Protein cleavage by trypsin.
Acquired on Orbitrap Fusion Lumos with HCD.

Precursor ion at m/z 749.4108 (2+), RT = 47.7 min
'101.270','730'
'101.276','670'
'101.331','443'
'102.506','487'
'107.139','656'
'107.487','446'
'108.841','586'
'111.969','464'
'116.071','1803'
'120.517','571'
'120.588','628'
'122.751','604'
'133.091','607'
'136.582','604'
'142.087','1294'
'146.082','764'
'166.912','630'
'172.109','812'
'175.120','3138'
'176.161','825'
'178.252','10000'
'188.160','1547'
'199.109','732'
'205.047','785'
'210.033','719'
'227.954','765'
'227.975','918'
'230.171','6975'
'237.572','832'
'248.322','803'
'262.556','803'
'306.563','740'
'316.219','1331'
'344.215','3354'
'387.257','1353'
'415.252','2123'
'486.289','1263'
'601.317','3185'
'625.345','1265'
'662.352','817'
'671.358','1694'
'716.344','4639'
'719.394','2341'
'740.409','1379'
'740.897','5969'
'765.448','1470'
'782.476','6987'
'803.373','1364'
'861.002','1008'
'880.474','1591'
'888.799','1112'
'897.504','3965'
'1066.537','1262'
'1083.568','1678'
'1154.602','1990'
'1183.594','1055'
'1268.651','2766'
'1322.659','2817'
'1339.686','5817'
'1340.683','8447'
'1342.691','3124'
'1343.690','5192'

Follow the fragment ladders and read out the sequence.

With m/z 749.4108 and charge 2+, the precursor has a neutral mass of 1496.807 Da.

Series: y; read from: C-terminus; start: water plus a proton (19.018):
y1 175.120: +156.102 = R
y? 782.476: +607.356 = an unresolved gap
y? 897.504: +115.028 = D
y? 1083.568: +186.064 = tentatively W, or A + D, or E + G, order unknown
y? 1154.602: +71.034 = A
Last y ion to whole peptide (MH+): 343.21 = N with the terminal +229.16

b ladder, read from the N-terminal end, beginning with a proton (1.007):
b1 344.215: +343.208 = N with the terminal +229.16
b2 415.252: +71.037 = A
b3 486.289: +71.037 = A
b4 601.317: +115.028 = D
b5 716.344: +115.027 = D
b6 803.373: +87.029 = S
Delta (MH+ - H2O - last b): 676.43 = an unresolved gap

Between the cleavages of b 803.373 and y 175.120, by the precursor mass: 520.33 = tentatively K(+229.16) + Y, order unknown

What the steps support is [TMT6plex]-NAADDS[520.33 Da]R; they leave the rest open.

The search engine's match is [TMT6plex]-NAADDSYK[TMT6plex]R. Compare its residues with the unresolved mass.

- YK[TMT6plex]: calculated 520.321, observed 520.33
Calculated mass 1496.799 Da; observed 1496.807 Da.

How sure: 99%
Fragment annotation: 175.120 is y1, 230.171 is tag ion, 316.219 is a1, 344.215 is b1, 387.257 is a2, 415.252 is b2, 486.289 is b3, 601.317 is b4, 662.352 is b8²⁺, 716.344 is b5, 740.409 is p-H2O²⁺, 740.897 is p-NH3²⁺, 765.448 is y4-NH3, 782.476 is y4, 803.373 is b6, 880.474 is y5-NH3, 897.504 is y5, 1066.537 is y7-NH3, 1083.568 is y7, 1154.602 is y8